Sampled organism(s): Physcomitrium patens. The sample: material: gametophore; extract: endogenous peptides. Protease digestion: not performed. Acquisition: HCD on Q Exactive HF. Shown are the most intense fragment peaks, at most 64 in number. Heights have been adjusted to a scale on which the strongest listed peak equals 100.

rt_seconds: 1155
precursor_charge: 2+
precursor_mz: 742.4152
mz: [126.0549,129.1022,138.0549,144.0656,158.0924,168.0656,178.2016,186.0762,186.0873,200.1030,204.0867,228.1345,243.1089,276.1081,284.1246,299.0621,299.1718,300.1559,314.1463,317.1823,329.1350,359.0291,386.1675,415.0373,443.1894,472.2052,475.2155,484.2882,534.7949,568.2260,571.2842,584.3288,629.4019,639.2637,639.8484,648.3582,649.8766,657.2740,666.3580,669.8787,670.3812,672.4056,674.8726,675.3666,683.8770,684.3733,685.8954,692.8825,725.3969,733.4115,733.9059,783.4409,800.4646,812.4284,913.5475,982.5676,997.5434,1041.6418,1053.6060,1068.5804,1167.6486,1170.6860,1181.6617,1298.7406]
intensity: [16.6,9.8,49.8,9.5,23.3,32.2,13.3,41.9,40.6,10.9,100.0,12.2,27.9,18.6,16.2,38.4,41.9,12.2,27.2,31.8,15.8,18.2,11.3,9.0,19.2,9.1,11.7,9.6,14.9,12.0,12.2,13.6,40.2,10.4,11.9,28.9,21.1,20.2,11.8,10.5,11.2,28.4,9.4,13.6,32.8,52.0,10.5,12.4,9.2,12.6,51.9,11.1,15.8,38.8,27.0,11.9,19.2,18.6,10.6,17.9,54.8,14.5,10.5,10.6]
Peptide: NAGAEKLQGKAVQAV, secure
Modified residues: none
Intensity explained: 57%
From protein: Uncharacterized protein (LOC112291085, A9RXR2)
Location: 230-244
Taxon: Physcomitrium patens
Residues the ladder does not order: N1-A2, G9-K10
Identified fragments: y(3) +QAV (317.18) | y(7) (672.41) | y(8) +Q (800.46) | y(9) +L (913.55) | y(10) +K (1041.64) | y(11) +E (1170.69) | y(13) +GA (1298.74) | y(13)++ (649.88) | b(2) +NA (186.09) | b(3) +G (243.11) | b(4) +A (314.15) | b(5) +E (443.19) | b(6) +K (571.28) | b(7) +L (684.37) | b(8) +Q (812.43) | b(10) +GK (997.54) | b(11) +A (1068.58) | b(11)++ (534.79) | b(12) +V (1167.65) | b(12)++ (584.33) | b(13)++ +Q (648.36) | b(14)++ +A (683.88) | y(3)-H2O (299.17) | y(3)-NH3 (300.16) | y(8)-NH3 (783.44) | b(7)-H2O (666.36) | b(13)-NH3++ (639.85) | b(14)-H2O++ (674.87) | b(14)-NH3++ (675.37) | a(2) (158.09) | p-H2O++ (733.41) | p-NH3++ (733.91) | int(QA) (200.10) | int(VQ) (228.13)